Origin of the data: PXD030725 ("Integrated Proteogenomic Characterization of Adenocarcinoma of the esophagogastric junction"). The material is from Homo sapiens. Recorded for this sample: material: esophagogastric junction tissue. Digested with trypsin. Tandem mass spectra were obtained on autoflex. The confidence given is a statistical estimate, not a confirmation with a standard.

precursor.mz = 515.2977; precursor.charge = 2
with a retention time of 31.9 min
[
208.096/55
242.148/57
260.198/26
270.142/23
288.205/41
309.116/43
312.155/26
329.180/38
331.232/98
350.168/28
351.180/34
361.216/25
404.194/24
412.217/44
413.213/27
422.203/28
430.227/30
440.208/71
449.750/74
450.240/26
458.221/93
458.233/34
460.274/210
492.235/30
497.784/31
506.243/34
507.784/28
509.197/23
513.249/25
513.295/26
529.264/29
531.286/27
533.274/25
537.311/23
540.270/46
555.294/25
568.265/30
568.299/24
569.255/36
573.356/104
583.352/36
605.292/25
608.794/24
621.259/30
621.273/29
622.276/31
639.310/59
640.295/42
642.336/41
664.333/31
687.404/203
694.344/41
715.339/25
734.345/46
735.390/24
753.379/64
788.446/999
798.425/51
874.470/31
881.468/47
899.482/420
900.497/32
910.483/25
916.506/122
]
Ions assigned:
y2 +LK 260.198
y3 +A 331.232
y4 +E 460.274
y5 +I 573.356
y6 +N 687.404
y7 +T 788.446
y8 +Q 916.506
b2 +LQ 242.148
y8-NH3 899.482
y8-H2O²⁺ 449.750
y8-NH3²⁺ 450.240
b4-NH3 440.208
b7-NH3 753.379
TNI internal 329.180
TNIE internal 458.221
Candidate: LQTNIEALK
Assignment confidence: 99%
Mods: none
Formula: C45H80N12O15
Calculated mass: 1028.5866 Da
Share of listed intensity explained: 62%
Bond coverage: 7 of 8
Protein match: Myoferlin (MYOF, Q9NZM1)
Order not shown by the fragments: L8-K9